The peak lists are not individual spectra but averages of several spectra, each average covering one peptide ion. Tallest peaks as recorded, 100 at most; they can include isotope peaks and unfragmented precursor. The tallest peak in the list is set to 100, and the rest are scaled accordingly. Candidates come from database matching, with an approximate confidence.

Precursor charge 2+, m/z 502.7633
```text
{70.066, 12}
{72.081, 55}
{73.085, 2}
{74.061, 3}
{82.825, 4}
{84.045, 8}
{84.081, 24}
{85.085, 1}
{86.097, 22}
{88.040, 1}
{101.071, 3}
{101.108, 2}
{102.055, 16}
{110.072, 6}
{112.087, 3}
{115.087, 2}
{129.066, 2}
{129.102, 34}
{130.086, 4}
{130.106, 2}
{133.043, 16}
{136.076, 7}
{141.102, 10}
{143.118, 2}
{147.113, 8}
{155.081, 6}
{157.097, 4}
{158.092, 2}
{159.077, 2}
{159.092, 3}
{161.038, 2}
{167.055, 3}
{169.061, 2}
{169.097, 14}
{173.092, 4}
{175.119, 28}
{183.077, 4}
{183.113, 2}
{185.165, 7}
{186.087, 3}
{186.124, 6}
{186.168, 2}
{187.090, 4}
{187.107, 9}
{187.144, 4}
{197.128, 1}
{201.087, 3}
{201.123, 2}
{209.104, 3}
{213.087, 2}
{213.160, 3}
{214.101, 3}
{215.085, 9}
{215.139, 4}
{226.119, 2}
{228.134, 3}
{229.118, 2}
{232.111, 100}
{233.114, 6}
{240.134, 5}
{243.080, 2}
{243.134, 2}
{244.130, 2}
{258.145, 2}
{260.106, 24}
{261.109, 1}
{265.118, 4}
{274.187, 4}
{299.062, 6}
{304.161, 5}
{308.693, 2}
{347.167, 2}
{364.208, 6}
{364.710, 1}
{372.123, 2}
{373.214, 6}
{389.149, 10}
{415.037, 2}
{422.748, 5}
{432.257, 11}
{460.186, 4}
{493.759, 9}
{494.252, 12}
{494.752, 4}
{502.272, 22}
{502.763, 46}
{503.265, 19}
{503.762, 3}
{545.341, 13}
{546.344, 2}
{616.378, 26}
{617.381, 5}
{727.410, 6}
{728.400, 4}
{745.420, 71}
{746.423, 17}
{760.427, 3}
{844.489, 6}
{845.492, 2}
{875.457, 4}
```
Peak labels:
175.12,y1 +R
304.16,y2 +E
432.26,y3 +K
545.34,y4 +L
616.38,y5 +A
308.69,y5^2
745.42,y6 +E
373.21,y6^2
844.49,y7 +V
422.75,y7^2
260.11,b2 +C(cam)V
389.15,b3 +E
460.19,b4 +A
158.09,y1-17
727.41,y6-18
728.40,y6-17
364.21,y6-18^2
133.04,a1
232.11,a2
493.76,precursor-18^2
494.25,precursor-17^2
502.76,precursor^2
173.09,EA-28 internal
183.08,EA-18 internal
201.09,EA internal
201.12,VE-28 internal
229.12,VE internal
240.13,KE-18 internal
258.15,KE internal
72.08,immonium V
84.05,immonium E-18
84.08,immonium K-17
86.10,immonium L/I
101.11,immonium K
102.06,immonium E
112.09,immonium R-17
73.09,immonium V isotope
85.09,immonium K-17 isotope
233.11,a2 isotope
261.11,b2 isotope
364.71,y6-18^2 isotope
494.75,precursor-17^2 isotope
503.27,precursor^2 isotope
503.76,precursor^2 2nd isotope
546.34,y4 isotope
617.38,y5 isotope
746.42,y6 isotope
845.49,y7 isotope
Putative peptide: C(cam)VEALKER
Match confidence: 0.99
Share of listed intensity explained: 71%
Bond coverage: 7 of 7
Protein's organism: Escherichia coli

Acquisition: This sample is of Escherichia coli origin. Fragmentation: HCD.